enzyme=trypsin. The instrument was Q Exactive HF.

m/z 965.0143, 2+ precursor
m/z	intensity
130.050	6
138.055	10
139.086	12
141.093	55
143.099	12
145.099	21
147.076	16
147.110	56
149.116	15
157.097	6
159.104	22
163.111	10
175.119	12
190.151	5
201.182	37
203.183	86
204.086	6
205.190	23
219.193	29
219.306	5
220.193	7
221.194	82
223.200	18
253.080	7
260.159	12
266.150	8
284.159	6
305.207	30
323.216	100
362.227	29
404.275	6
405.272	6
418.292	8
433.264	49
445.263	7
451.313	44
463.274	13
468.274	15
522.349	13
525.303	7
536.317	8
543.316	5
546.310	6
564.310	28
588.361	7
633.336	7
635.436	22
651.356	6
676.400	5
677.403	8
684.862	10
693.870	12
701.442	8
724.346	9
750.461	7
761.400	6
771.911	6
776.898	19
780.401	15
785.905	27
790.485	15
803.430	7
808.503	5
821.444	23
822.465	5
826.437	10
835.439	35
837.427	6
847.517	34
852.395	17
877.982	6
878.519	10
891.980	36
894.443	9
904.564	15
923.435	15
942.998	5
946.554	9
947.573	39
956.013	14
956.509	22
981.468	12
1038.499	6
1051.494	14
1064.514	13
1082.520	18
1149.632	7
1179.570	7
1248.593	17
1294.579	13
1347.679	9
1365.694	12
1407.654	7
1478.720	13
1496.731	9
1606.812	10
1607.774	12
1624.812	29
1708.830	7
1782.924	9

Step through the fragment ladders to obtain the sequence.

The precursor at m/z 965.0143, charge 2+, has a neutral mass of 1928.014 Da.

Reading from the C-terminal end, the y series starts at water plus a proton (19.018):
y1 451.313: +432.295 = K(+304.21)
y2 522.349: +71.036 = A
y3 635.436: +113.087 = L/I
y4 750.461: +115.025 = D
y? 878.519: +128.058 = a mass that would fit Q, or A + G
y? 1365.694: +487.175 = a stretch that the mass alone does not identify
y? 1496.731: +131.037 = M
Intact peptide (MH+) less the final y ion: 432.29 = Q with the terminal +304.21

We read the b series from the N-terminus, starting from a proton (1.007):
b1 433.264: +432.257 = Q with the terminal +304.21
b2 564.310: +131.046 = M
b3 724.346: +160.036 = C(+57.02)
b4 852.395: +128.049 = Q
b5 923.435: +71.040 = A
b6 1051.494: +128.059 = Q
b? 1179.570: +128.076 = a mass that would fit Q, or A + G
b? 1294.579: +115.009 = D
b? 1407.654: +113.075 = L/I
From the final b ion to the full peptide (MH+, water subtracted): 503.36 = a mass that would fit A + K(+304.21)

So far the sequence reads (itraq8)-QMC(cam)QAQ[128.076 Da]DLAK(itraq8), with masses in place of the unread parts. Read L as L or I.

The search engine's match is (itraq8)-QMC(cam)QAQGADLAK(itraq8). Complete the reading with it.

- GA: calculated 128.059, observed 128.076
Whole peptide: calculated 1928.007 Da, measured 1928.014.

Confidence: 0.99
Peak assignments: 433.26 -> b1, 451.31 -> y1, 564.31 -> b2, 635.44 -> y3, 956.51 -> parent-NH3++, 852.40 -> b4, 923.44 -> b5, 956.01 -> parent-H2O++, 1051.49 -> b6, 1294.58 -> b9, 1478.72 -> b11, 522.35 -> y2, 1365.69 -> y10, 878.52 -> y6, 1496.73 -> y11, 724.35 -> b3, 1347.68 -> y10-H2O, 536.32 -> a2, 1407.65 -> b10, 750.46 -> y4, 1179.57 -> b8, 546.31 -> b2-H2O, 405.27 -> a1